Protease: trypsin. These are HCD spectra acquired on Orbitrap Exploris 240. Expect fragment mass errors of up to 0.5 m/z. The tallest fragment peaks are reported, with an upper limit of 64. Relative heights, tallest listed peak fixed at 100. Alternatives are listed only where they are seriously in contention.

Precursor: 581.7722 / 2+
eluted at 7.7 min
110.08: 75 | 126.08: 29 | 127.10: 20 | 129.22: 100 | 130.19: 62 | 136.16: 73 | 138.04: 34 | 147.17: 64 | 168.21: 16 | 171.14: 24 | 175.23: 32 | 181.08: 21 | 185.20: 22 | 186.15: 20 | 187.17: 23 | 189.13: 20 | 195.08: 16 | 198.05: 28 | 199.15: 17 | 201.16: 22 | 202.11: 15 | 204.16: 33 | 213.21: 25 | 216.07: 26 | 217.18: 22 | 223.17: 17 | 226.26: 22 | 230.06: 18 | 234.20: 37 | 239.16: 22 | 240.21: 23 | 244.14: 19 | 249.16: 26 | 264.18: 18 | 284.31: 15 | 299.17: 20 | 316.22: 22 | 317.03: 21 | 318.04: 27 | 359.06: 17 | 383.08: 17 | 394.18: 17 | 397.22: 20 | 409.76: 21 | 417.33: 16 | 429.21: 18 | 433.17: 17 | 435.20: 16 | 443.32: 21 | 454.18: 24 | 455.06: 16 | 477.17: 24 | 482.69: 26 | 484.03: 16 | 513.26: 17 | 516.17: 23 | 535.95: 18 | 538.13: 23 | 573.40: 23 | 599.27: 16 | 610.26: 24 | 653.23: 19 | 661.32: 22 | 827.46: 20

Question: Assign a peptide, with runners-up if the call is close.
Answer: PTHSDDIYSK, very strong, 99%

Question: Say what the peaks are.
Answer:
- imm(H), 110.08
- y1-H2O, 129.22
- imm(Y), 136.16
- y1, 147.17
- a2, 171.14
- b2-H2O, 181.08
- y2, 234.20
- y3, 397.22
- b5, 538.13
- b6, 653.23
- y7, 827.46